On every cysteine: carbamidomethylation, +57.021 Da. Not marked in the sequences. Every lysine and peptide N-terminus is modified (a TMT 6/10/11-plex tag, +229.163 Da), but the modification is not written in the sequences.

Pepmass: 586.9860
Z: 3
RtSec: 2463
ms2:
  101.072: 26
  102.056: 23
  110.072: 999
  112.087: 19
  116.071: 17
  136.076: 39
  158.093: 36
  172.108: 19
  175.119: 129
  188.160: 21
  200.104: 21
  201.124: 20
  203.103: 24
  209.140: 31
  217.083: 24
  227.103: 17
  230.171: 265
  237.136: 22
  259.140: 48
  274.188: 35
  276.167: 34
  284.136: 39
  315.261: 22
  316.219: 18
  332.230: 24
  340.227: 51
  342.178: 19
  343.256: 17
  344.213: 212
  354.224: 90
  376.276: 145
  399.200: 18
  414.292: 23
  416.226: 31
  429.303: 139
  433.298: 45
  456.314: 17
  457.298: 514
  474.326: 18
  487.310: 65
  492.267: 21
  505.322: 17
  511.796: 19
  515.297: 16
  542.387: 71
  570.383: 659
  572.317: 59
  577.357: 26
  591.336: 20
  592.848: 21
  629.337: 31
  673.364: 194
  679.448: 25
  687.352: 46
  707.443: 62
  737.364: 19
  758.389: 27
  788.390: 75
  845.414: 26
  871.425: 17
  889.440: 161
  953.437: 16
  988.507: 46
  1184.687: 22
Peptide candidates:
#1 NLLHVTDTGVGM(ox)TR, probability 0.99
PTMs: oxidation on M12
Calculated monoisotopic mass: 1757.9297 Da
Intensity explained: 80%
Cleavages seen: 8 of 13
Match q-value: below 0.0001
Taxon: Mus musculus
Order taken from the database: T6-D7, T8-M12
Fragment ions:
ion	m/z
immonium H	110.072
immonium R-NH3	112.087
y1-NH3	158.093
y1	175.119
internal VT	201.124
internal HV-CO	209.140
internal TD	217.083
whole tag	230.171
internal HV	237.136
y2-NH3	259.140
y2	276.167
a1	316.219
b1	344.213
b4²⁺	354.224
y4-CH4SO	416.226
a2	429.303
b2	457.298
b7²⁺	511.796
y5-CH4SO	515.297
a3	542.387
b3	570.383
y6-CH4SO	572.317
y7-CH4SO	673.364
a4	679.448
b4	707.443
y7	737.364
y8-CH4SO	788.390
y9-CH4SO	889.440
y9	953.437
y10-CH4SO	988.507

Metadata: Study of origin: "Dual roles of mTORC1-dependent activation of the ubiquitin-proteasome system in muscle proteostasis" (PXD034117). Sample origin: Mus musculus. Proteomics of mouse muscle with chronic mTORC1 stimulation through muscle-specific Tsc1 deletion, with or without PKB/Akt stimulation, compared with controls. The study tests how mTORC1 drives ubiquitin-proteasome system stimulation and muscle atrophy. Conditions of this sample: material: skeletal muscle. Protein digestion was performed with trypsin. The instrument used was Q Exactive HF.